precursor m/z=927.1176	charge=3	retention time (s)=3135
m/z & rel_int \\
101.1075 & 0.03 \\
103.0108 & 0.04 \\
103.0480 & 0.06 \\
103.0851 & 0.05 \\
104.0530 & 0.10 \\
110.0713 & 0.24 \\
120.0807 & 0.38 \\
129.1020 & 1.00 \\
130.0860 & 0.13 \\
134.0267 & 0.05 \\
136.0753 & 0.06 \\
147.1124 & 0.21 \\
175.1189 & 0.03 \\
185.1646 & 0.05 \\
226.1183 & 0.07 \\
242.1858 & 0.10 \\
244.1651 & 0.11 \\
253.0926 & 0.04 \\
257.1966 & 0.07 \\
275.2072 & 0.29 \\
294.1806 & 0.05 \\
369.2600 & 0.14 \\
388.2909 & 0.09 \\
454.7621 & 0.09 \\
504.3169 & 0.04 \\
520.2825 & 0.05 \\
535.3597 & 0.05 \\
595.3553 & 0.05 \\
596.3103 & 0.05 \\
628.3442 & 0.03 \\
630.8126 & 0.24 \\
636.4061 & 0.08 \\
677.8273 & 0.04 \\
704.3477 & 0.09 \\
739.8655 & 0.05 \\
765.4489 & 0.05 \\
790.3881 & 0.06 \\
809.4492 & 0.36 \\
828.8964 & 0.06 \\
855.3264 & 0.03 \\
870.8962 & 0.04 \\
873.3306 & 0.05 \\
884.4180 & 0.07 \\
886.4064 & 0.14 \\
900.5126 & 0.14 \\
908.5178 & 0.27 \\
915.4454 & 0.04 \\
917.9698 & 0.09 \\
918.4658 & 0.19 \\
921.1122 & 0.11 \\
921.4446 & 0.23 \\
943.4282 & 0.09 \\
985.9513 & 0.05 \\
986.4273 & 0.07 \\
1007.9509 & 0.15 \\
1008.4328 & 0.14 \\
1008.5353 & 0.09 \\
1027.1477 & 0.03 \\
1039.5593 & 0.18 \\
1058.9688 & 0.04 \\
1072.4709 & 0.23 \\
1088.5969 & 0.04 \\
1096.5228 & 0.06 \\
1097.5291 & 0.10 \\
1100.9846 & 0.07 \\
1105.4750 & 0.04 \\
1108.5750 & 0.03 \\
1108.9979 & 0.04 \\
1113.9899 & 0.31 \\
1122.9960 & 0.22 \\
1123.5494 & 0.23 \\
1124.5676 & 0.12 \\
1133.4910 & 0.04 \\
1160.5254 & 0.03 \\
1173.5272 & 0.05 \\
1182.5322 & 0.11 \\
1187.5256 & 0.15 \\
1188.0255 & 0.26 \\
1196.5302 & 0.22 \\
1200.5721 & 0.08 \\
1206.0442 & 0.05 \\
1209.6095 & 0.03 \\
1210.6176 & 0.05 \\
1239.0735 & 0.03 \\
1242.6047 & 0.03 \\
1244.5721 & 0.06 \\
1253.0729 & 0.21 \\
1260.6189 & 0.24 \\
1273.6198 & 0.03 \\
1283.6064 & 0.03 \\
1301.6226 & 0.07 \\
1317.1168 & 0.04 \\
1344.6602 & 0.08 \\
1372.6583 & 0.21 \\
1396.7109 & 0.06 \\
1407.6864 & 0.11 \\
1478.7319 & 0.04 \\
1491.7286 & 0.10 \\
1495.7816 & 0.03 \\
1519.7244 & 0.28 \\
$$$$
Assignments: no ion series assigned
Peptide: none found

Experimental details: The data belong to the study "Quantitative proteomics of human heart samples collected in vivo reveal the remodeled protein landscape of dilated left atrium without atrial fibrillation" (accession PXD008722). The sample analysed here came from Homo sapiens. Sample conditions: material: right atrium biopsy; clinical group: mitral valve regurgitation; fraction: 3. For digestion, trypsin was used. Run on Q Exactive, fragmented with HCD.